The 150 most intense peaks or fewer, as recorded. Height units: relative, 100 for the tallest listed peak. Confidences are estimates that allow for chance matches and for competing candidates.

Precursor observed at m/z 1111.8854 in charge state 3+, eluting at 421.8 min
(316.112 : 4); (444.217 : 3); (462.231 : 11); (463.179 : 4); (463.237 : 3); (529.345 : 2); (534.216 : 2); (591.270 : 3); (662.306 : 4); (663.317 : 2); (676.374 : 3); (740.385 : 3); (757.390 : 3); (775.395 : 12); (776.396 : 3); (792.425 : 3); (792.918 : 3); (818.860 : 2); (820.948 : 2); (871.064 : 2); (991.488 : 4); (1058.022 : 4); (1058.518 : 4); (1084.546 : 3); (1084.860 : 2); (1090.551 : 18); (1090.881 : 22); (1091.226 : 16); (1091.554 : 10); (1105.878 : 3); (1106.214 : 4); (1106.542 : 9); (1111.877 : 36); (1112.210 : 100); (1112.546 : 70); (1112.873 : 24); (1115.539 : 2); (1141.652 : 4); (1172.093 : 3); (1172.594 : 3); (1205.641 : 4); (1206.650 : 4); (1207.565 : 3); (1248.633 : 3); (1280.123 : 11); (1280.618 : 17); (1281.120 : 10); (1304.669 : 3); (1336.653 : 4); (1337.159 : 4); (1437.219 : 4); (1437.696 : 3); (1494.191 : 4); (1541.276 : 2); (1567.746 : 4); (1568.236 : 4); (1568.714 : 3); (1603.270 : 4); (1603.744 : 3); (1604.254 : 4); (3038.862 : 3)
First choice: KAFDEAISELDSLSEDSYKDSTLIM[Oxidation]QLLR [90%]
Mods: oxidation on M25
Error: +0.3 ppm
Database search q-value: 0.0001
From protein: 14-3-3 domain-containing protein (TRIADDRAFT_63361, B3S468)
Protein positions: 198-226
Neutral mass: 3332.634 Da
Identified fragments: 316.112 int DEA; 444.217 b(4)-H2O; 462.231 b(4); 463.179 int AFDE; 463.237 b(4) isotope; 529.345 y(4); 591.270 b(5); 662.306 b(6); 676.374 y(5); 740.385 y(12)-NH3++; 757.390 b(7)-H2O; 775.395 b(7); 776.396 b(7) isotope; 792.425 y(13)++; 991.488 b(9); 1058.022 y(18)++; 1058.518 y(18)++ isotope; 1090.551 precursor-CH4SO+++; 1090.881 precursor-CH4SO+++ isotope; 1105.878 precursor-H2O+++; 1106.214 precursor-H2O+++ isotope; 1106.542 precursor-H2O+++ 2nd isotope; 1111.877 precursor+++; 1112.210 precursor+++ isotope; 1112.546 precursor+++ 2nd isotope; 1112.873 precursor+++ 3rd isotope; 1115.539 y(19)++; 1141.652 y(10)-CH4SO; 1172.093 y(20)++; 1172.594 y(20)++ isotope; 1205.641 y(10); 1206.650 y(10) isotope; 1207.565 b(22)-H2O++; 1280.123 y(22)++; 1280.618 y(22)++ isotope; 1281.120 y(22)++ 2nd isotope; 1304.669 y(23)-CH4SO++; 1336.653 y(23)++; 1337.159 y(23)++ isotope; 1494.191 y(26)++; 1567.746 y(27)++; 1568.236 y(27)++ isotope; 1603.270 y(28)++

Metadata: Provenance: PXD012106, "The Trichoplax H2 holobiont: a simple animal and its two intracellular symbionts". Sample source (organism): Trichoplax sp. H2. The sample: material: whole animals. The proteins were cleaved with trypsin. Instrument and fragmentation method: Q Exactive, HCD.